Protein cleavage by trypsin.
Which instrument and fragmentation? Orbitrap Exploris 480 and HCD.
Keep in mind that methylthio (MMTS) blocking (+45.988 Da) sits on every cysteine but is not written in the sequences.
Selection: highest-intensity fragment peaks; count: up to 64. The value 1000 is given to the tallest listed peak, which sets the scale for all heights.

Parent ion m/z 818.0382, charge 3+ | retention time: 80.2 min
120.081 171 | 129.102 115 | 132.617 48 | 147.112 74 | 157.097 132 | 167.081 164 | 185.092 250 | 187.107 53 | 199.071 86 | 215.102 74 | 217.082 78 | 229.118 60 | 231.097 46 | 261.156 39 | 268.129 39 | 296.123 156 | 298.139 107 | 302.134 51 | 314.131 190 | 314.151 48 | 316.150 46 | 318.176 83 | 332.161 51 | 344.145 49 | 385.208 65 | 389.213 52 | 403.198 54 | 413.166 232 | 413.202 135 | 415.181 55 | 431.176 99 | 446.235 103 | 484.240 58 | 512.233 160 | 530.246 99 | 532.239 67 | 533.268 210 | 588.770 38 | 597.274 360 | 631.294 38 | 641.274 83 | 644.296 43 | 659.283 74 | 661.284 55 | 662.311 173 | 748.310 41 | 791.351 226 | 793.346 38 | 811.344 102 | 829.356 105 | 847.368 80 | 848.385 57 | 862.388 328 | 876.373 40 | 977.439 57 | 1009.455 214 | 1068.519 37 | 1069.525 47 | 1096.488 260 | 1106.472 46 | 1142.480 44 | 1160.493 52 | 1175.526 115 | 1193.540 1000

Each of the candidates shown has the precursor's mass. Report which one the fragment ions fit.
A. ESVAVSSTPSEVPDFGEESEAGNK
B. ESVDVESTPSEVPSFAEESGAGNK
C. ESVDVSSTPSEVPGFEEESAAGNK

Best fit: B

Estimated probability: 99%
Peaks accounted for: {"y1": 147.112, "y2": 261.156, "y3": 318.176, "y4": 389.213, "y5": 446.235, "y6": 533.268, "y7": 662.311, "y8": 791.351, "y9": 862.388, "y10": 1009.455, "y11": 1096.488, "y12": 1193.540, "y12^2": 597.274, "b2": 217.082, "b3": 316.150, "b4": 431.176, "b5": 530.246, "b6": 659.283, "b8": 847.368, "b11": 1160.493, "y1-H2O": 129.102, "y7-H2O": 644.296, "y12-H2O": 1175.526, "b2-H2O": 199.071, "b3-H2O": 298.139, "b4-H2O": 413.166, "b5-H2O": 512.233, "b6-H2O": 641.274, "b8-H2O": 829.356, "b11-H2O": 1142.480, "a6": 631.294, "PS-CO internal": 157.097, "PS-H2O internal": 167.081, "PS internal": 185.092, "SV internal": 187.107, "VD internal": 215.102, "VE internal": 229.118, "PSE-H2O internal": 296.123, "SVD internal": 302.134, "PSE internal": 314.131, "PSF-H2O internal": 314.151, "PSF internal": 332.161, "DVE internal": 344.145, "PSFA internal": 403.198, "PSEV internal": 413.202, "ESTP internal": 415.181, "PSFAE internal": 532.239, "PSFAEE internal": 661.284, "imm F": 120.081}